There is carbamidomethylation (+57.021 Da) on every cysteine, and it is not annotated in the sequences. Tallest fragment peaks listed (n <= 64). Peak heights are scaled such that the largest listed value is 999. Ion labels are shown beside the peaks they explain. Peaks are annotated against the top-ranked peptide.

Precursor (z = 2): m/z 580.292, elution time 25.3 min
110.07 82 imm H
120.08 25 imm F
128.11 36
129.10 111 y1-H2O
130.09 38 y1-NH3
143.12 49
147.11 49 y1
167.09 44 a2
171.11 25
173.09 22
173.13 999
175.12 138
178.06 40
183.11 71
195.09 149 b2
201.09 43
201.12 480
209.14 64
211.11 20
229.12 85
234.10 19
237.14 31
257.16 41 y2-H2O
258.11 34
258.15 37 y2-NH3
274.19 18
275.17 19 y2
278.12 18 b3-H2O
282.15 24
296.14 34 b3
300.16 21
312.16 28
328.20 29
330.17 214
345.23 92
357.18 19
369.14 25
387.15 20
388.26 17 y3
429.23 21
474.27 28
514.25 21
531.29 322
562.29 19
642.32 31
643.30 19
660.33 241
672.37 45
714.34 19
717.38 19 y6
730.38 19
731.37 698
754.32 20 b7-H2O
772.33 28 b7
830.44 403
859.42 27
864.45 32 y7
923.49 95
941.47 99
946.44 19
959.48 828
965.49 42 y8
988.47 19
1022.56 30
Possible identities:
#1 GHTFAEELQK (highly likely, 90%)
Modified residues: none
Formula: C51H78N14O17
Intensity explained: 12%
Bond coverage: 6 of 9
Stretches of unproven order: G1-H2, A5-E7
Probable second peptide in the scan: TVEVAEGEAVR, charge 2, m/z 580.30; its peaks: y1 175.12, b2 201.12, y2 274.19, b3 330.17, y3 345.23, b4 429.23, y4 474.27, y5 531.29, y6 660.33, y7 731.37, y8 830.44, y9 959.48

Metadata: Organism(s): Homo sapiens. Experimental condition: strain: HEK293T; material: cells; genotype: control vector; treatment: control (empty vector); extract: anti-Flag immunoprecipitation. Digestion protease: trypsin. The instrument was Orbitrap Fusion Lumos, and the fragmentation method was HCD.